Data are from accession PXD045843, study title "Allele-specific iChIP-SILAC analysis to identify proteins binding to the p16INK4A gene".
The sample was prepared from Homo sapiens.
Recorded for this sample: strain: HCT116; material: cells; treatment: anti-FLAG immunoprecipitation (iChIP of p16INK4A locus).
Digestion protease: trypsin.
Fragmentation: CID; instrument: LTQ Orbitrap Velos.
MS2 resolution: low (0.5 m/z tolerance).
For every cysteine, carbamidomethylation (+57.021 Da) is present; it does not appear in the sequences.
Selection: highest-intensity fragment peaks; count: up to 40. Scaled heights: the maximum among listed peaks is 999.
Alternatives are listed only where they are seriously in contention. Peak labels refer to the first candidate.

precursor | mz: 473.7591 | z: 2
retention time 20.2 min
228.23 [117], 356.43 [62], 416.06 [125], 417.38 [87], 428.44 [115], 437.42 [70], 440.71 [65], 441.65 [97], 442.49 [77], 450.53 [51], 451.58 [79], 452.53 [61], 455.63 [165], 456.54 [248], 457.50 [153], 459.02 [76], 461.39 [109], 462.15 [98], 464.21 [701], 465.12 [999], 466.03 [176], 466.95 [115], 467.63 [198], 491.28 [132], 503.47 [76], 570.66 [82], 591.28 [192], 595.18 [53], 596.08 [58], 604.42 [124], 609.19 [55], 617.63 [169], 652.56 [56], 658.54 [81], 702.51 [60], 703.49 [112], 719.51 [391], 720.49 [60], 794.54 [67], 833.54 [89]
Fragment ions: 428.44 -> y3, 591.28 -> y4, 719.51 -> y5, 833.54 -> y6, 417.38 -> y6 2+, 228.23 -> b2, 356.43 -> b3, 794.54 -> b6, 702.51 -> y5-NH3, 465.12 -> parent-H2O 2+, 720.49 -> y5 isotope
Hits:
1. LNQYFQK[+6.0201] (prob. 0.98)
Mods: a heavy SILAC label on K7
Elemental formula: C38[13C]6H65N11O12
Calculated monoisotopic mass: 945.5015 Da
Precursor mass error: +2.2 ppm
Matched intensity: 38%
Bonds covered: 5 of 6
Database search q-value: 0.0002
Protein: ATP-dependent RNA helicase A (DHX9, Q08211)
Organism: Homo sapiens
Residues whose order the peaks leave open: F5-Q6